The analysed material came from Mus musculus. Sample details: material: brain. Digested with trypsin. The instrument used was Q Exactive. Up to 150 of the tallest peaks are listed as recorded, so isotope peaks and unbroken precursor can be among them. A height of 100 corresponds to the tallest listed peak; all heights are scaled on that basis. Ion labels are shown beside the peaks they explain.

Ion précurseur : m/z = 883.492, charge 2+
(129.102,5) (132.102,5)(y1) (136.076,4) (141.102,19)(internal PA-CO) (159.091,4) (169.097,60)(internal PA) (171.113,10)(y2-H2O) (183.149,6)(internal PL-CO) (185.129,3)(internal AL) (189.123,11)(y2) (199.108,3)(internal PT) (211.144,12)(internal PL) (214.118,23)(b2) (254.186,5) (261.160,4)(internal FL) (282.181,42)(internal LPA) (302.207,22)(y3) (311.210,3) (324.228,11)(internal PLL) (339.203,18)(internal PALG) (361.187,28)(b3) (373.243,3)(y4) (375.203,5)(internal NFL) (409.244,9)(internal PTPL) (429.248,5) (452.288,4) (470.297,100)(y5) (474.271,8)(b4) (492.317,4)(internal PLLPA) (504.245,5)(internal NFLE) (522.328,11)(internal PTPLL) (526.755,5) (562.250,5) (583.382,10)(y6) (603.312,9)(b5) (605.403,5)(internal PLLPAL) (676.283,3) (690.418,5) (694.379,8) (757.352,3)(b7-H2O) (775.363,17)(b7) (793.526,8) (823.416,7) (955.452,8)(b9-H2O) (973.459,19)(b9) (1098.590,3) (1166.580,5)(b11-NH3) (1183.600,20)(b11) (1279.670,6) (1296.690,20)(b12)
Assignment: VNFLEGDPTPLLPALGL (high)
Modified residues: none | Molecular formula: C83H132N18O24 | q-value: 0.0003 | Protein's organism: Mus musculus | Residues whose order the peaks leave open: V1-N2, G6-D7, P8-T9, P10-L11